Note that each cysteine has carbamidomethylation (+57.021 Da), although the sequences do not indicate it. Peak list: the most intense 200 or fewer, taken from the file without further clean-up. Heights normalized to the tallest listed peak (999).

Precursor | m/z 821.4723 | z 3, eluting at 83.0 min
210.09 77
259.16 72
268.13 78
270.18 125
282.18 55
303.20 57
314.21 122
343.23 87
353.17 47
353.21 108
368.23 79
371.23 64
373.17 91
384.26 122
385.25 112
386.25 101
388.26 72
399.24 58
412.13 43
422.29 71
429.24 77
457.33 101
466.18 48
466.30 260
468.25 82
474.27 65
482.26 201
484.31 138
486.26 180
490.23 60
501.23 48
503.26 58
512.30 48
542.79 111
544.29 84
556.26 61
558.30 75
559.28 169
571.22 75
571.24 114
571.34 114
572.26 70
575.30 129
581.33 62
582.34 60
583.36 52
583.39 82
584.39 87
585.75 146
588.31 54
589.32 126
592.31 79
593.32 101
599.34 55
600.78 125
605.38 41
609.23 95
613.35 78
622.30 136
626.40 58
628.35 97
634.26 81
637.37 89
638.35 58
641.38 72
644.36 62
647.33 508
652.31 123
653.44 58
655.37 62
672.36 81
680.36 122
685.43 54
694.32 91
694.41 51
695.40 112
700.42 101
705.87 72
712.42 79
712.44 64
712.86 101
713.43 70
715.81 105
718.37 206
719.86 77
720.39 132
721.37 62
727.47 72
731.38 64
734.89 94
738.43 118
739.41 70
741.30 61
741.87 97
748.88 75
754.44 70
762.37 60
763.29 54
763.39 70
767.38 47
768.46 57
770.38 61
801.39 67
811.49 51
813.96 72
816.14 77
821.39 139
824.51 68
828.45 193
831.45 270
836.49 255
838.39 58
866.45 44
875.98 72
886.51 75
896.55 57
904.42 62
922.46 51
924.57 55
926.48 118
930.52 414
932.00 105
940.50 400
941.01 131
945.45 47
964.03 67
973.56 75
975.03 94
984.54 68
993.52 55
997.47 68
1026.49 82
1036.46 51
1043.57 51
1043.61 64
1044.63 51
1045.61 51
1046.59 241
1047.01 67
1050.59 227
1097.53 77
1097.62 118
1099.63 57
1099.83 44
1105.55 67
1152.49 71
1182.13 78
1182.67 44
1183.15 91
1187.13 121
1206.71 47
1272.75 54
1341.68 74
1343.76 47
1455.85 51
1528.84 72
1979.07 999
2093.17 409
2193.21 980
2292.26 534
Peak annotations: {"303.20": "y3 +GVK", "638.35": "y6 +TSF", "836.49": "y8 +VV", "1050.59": "y10 +DV", "875.98": "y16^2", "940.50": "y17^2 +E", "1979.07": "y18 +V", "1046.59": "y19^2 +L", "2193.21": "y20 +T", "2292.26": "y21 +V", "270.18": "b3 +VAV", "371.23": "b4 +T", "484.31": "b5 +L", "583.39": "b6 +V", "712.42": "b7 +E", "813.96": "b15^2", "720.39": "y7-NH3", "581.33": "y11-NH3^2", "637.37": "y12-H2O^2", "932.00": "y17-NH3^2", "353.21": "b4-H2O", "466.30": "b5-H2O", "694.41": "b7-H2O", "314.21": "int. VTL", "385.25": "int. AVTL", "713.43": "b7+i", "941.01": "y17^2+i"}
Top hit: VAVTLVETTQELKDVVVTSFGVK
Conf.: 90%
PTMs: none | Species: Flavobacterium johnsoniae | Residues whose order the peaks leave open: V1-A2, T8-K13, D14-V15, T18-F20, G21-K23
Probably mixed in: VSLADLIVLAGSAGVEK/2 at m/z 821.48, with b5 486.26, y7 647.33, y8 718.37, b8 811.49, y9 831.45, b9 924.57, y11 1043.61, y15 1455.85

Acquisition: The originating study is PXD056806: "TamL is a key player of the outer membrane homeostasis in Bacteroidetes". The sample was prepared from Flavobacterium johnsoniae. Recorded for this sample: medium: CYE medium. Digestion enzyme: trypsin. The instrument was timsTOF Pro.